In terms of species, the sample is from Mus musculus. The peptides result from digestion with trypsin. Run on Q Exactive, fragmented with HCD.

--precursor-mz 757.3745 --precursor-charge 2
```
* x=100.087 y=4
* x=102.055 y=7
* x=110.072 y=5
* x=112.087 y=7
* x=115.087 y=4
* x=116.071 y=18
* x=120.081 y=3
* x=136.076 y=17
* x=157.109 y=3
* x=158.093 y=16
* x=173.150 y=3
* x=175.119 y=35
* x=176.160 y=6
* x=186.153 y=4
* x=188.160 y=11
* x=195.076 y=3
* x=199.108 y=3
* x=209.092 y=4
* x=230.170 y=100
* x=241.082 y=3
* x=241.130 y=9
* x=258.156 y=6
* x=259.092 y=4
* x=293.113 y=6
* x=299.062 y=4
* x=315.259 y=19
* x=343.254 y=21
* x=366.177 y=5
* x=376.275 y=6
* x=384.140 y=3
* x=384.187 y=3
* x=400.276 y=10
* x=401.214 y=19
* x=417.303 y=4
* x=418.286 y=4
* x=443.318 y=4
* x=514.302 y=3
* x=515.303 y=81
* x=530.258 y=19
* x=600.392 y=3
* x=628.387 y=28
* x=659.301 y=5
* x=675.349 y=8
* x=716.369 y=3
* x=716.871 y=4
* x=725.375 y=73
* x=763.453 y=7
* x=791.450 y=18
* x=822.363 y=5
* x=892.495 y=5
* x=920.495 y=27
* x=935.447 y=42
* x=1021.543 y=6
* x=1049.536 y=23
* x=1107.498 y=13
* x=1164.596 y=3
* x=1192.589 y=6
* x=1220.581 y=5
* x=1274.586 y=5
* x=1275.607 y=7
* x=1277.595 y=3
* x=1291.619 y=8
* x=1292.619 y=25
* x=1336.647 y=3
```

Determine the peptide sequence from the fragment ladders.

The precursor m/z of 757.3745 at charge 2+ translates to a neutral mass of 1512.734 Da.

Stepping through the b ions from the N-terminus, beginning from a proton (1.007):
b1 343.254: +342.247 = L/I with the terminal +229.16
b2 400.276: +57.022 = G
b3 515.303: +115.027 = D
b4 628.387: +113.084 = L/I
b5 791.450: +163.063 = Y
b6 920.495: +129.045 = E
b7 1049.536: +129.041 = E
b8 1192.589: +143.053 = E(+14.02)
From the last b ion to the whole peptide (MH+, less water): 303.14 = perhaps M(+15.99) + R (order unknown)

So far the sequence reads [TMT6plex]-LGDLYEEE[Methyl][303.14], with masses in place of the unread parts. Leu and Ile weigh the same, so both are written L.

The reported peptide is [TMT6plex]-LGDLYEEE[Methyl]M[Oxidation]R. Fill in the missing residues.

M[Oxidation]R weighs 303.137, for the gap of 303.14.
Its calculated mass is 1512.733 Da, and the precursor gives 1512.734.

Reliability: 85%
Annotation: y1+ (175.119), b1+ (343.254), b2+ (400.276), b3+ (515.303), b4+ (628.387), b5+ (791.450), b6+ (920.495), b7+ (1049.536), b8+ (1192.589), y1-H2O+ (157.109), y1-NH3+ (158.093), y2-CH4SO+ (258.156), y3-CH4SO+ (401.214), y4-CH4SO+ (530.258), y5-CH4SO+ (659.301), y6-CH4SO+ (822.363), y7-CH4SO+ (935.447), y9-CH4SO+ (1107.498), a1+ (315.259), a4+ (600.392), a5+ (763.453), a6+ (892.495), a7+ (1021.543), a8+ (1164.596), precursor-CH4SO++ (725.375), imm(E) (102.055), imm(R-NH3) (112.087), imm(Y) (136.076), cleaved tag (230.170)